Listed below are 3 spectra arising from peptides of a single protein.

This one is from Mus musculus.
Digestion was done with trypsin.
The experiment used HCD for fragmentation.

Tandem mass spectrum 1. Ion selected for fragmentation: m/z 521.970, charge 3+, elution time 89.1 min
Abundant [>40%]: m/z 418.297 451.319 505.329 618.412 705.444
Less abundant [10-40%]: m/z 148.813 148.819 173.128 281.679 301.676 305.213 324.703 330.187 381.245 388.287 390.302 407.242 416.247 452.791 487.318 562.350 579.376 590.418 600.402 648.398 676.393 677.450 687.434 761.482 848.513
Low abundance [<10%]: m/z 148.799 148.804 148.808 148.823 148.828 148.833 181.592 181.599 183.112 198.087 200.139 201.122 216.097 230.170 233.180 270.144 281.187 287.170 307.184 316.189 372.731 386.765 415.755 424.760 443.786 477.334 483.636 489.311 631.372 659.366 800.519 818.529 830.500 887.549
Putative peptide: [TMTpro]-LSLSLS[Phospho]QK[TMTpro]
Estimated confidence: very high
Fragment annotation:
SL-28 internal 173.128
SL-18 internal 183.112
SL internal 201.122
y2-17(2+) 281.679
cleaved tag 305.213
y3-98(2+) 324.703
y4-98(2+) 381.245
a1 390.302
b1 418.297
y5-98(2+) 424.760
y1 451.319
a2 477.334
b2-18 487.318
precursor-98(3+) 489.311
b2 505.329
y2-17 562.350
y2 579.376
a3 590.418
b3-18 600.402
b3 618.412
y3-98 648.398
a4 677.450
b4-18 687.434
b4 705.444
y4-98 761.482
b5-18 800.519
b5 818.529
y5-98 848.513
b6-98 887.549

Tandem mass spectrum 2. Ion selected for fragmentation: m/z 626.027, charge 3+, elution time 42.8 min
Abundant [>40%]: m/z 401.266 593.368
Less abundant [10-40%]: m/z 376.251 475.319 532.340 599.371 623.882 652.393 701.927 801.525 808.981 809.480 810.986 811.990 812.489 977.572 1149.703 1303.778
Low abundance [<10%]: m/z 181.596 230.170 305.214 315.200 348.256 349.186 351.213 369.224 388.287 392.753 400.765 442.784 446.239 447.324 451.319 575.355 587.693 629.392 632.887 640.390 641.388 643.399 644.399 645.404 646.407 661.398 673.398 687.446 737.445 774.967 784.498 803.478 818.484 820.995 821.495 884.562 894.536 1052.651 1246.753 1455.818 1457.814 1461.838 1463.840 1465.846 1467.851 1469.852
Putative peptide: [TMTpro]-AVGPPPAT[Phospho]PPRK[TMTpro]
Estimated confidence: very high
Fragment annotation:
cleaved tag 305.214
a1 348.256
GPPP internal 349.186
PPR internal 351.213
b1 376.251
y4-17(2+) 392.753
y4(2+) 401.266
y5-98(2+) 442.784
a2 447.324
y1 451.319
b2 475.319
b3 532.340
y8-98(2+) 575.355
precursor-98(3+) 593.368
y9-98(2+) 623.882
b4 629.392
y10-98(2+) 652.393
y3-17 687.446
y11-98(2+) 701.927
y4-17 784.498
y4 801.525
y5-98 884.562
b7 894.536
b8-98 977.572
y7-98 1052.651
y8-98 1149.703
y9-98 1246.753
y10-98 1303.778

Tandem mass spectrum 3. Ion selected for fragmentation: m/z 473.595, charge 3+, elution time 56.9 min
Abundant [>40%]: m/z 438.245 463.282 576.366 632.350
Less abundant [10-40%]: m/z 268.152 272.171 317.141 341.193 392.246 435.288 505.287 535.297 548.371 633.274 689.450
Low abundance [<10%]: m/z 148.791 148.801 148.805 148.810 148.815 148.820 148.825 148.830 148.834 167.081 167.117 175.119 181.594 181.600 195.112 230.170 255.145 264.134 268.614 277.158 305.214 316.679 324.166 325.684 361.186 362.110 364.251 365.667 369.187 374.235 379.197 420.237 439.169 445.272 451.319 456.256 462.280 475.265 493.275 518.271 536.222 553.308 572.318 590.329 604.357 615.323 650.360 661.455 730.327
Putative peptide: [TMTpro]-SALLPPPS[Phospho]PR
Estimated confidence: very high
Fragment annotation:
PP-28 internal 167.117
y1 175.119
PP internal 195.112
y2-17 255.145
y5-98(2+) 268.152
y4(2+) 268.614
y2 272.171
cleaved tag 305.214
y6-98(2+) 316.679
y5(2+) 317.141
y3-98 341.193
PPS[Phospho] internal 362.110
a1 364.251
y6(2+) 365.667
b1 392.246
a2 435.288
y4-98 438.245
y3 439.169
b2-18 445.272
b2 463.282
y5-98 535.297
y4 536.222
a3 548.371
b3 576.366
y6-98 632.350
y5 633.274
a4 661.455
b4 689.450
y6 730.327

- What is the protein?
  Striated muscle-specific serine/threonine-protein kinase (Speg, Q62407).